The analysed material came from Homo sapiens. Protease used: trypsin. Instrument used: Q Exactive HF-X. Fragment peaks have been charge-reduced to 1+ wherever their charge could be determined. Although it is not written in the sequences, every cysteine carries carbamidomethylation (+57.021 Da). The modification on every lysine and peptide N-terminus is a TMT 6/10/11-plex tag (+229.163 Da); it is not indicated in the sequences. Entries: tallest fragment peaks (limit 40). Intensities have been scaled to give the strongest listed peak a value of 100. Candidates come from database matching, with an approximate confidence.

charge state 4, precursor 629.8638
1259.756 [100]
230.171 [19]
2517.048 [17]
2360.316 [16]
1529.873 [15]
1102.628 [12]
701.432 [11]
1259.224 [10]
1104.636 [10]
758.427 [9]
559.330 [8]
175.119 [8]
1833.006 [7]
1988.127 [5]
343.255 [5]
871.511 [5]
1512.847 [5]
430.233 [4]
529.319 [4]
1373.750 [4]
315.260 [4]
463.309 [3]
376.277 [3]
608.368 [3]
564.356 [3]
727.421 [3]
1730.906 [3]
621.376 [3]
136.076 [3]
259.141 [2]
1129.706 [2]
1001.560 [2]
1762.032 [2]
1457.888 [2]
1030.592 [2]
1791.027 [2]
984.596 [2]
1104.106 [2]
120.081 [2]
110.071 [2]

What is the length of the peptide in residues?
Residues: 16.

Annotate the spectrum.
376.277	y1 +K
463.309	y2 +S
564.356	y3 +T
727.421	y4 +Y
1988.127	y13
343.255	b1 +I
529.319	b3 +AD
1129.706	b7
1529.873	b10 +RED
1512.847	b10-NH3
315.260	a1
120.081	imm F
136.076	imm Y
230.171	whole tag

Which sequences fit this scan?
* IADGSVKREDIFYTSK (prob. 0.99)

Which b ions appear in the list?
b1, b3, b7 and b10.